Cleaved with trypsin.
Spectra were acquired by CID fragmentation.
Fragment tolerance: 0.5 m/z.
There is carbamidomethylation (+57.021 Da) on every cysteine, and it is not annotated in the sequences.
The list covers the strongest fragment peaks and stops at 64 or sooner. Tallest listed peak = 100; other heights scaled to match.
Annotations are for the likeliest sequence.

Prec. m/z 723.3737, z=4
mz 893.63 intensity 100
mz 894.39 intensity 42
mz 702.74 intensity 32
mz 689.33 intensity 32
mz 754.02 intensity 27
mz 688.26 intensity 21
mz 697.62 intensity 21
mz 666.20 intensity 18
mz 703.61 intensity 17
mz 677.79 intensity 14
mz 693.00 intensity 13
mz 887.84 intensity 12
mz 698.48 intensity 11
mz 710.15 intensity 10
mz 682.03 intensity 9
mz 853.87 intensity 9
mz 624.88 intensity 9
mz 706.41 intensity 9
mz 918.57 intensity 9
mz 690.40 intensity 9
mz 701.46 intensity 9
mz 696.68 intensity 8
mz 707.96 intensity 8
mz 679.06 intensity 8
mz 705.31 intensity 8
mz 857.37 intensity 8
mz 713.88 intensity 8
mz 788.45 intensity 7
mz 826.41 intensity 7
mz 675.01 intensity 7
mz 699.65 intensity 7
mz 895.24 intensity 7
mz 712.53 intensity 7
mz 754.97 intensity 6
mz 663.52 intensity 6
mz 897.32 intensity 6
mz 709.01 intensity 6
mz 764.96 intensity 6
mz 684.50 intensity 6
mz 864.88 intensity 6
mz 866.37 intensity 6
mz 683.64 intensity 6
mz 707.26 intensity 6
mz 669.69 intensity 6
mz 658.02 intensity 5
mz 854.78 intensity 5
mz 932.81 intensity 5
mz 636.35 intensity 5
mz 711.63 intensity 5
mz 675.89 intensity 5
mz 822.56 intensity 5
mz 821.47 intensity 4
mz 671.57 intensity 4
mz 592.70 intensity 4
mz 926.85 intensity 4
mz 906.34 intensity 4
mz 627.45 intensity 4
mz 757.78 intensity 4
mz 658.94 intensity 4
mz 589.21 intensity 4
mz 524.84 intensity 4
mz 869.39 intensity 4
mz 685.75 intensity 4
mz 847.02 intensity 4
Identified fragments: y10++ 624.88; y11++ 689.33; b12++ 693.00; y12++ 754.02; y14++ 853.87; b8+ 869.39; y22+++ 893.63; y15++ 918.57
Rank 1: LVSDINRAWESLEEAEYQRELALR [99%]
PTMs: none
Elemental formula: C126H200N36O42
Theoretical neutral mass: 2889.4621 Da
Error: +1.2 ppm
Explained intensity: 30%
Stretches of unproven order: L1-V2, S3-A8, S11-L12, A15-R24